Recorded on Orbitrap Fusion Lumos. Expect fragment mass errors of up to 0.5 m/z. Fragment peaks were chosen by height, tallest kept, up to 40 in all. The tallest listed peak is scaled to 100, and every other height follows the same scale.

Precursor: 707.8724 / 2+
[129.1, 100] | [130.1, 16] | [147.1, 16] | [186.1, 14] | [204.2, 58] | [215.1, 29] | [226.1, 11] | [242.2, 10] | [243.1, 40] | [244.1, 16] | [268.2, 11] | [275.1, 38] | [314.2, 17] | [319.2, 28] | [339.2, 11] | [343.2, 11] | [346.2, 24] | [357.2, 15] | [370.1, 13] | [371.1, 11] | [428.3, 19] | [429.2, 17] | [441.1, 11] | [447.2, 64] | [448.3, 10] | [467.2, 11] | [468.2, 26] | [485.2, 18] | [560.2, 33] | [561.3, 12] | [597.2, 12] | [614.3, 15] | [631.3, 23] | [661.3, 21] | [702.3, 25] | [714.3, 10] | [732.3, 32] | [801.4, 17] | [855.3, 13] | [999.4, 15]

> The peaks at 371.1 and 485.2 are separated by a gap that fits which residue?
The observed gap, 114.1, agrees with the residue mass of asparagine (N), 114.0.

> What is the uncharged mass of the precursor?
1413.730 Da, the result of (m/z minus 1.00728) times 2.

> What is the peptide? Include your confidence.
[-17.0265]-QMKNEVAALTAAGK
Confidence: very strong

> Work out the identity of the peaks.
129.1  y1-H2O
447.2  y5
204.2  y2
243.1  b2
275.1  y3
560.2  y6
215.1  a2
468.2  b4-NH3
702.3  y8
346.2  y4
631.3  y7
428.3  b8 2+
485.2  b4
801.4  y9
147.1  y1
614.3  b5
186.1  y2-H2O
855.3  b8
597.2  b5-NH3
561.3  y6 M+1
467.2  b4-H2O
343.2  a3
371.1  b3
226.1  b2-NH3
448.3  y5 M+1

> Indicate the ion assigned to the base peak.
m/z 129.1 corresponds to y1-H2O, i.e. the last residue (K), charge 1+ after loss of water.

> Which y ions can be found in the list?
y1, y2, y3, y4, y5, y6, y7, y8 and y9.

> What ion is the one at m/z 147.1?
For m/z 147.1, the assignment is y1: the last residue (K), charge 1+.